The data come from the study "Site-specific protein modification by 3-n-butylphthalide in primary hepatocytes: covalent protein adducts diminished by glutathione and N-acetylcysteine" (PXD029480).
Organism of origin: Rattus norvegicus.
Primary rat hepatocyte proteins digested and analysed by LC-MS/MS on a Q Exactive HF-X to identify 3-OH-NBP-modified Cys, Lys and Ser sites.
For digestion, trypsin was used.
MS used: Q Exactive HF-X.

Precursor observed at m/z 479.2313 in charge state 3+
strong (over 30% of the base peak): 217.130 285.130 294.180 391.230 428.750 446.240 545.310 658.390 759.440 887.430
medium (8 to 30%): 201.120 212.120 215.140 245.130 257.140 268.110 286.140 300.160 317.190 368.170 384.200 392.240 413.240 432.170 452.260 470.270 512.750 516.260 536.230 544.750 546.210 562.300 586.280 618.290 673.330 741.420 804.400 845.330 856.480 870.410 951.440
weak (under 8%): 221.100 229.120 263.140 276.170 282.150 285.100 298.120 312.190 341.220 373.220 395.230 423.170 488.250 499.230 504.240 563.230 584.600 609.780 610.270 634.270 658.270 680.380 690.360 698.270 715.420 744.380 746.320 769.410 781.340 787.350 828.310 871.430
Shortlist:
#1 TVFHM(ox)NQGNPFK	0.99
Formula: C64H94N18O18S | Precursor error: +0.5 ppm | Bonds covered: 8 of 11 | Measured neutral mass: 1434.672 Da | Peptide ends: one end was not made by the enzyme | Order taken from the database: T1-V2, G8-N9, F11-K12
Identified fragments: 391.230 y(3), 294.180 y(2), 544.750 y(9)++, 512.750 y(9)-CH4SO++, 562.300 y(5), 201.120 b(2), 618.290 y(10)++, 951.440 y(8), 804.400 y(7), 673.330 y(6)-NH3, 546.210 FHM(ox)N internal, 432.170 FHM(ox) internal, 536.230 y(9)-NH3++, 384.200 VFH internal, 690.360 y(6), 276.170 y(2)-H2O, 609.780 y(10)-NH3++, 488.250 y(4)-NH3, 373.220 y(3)-H2O, 746.320 b(6)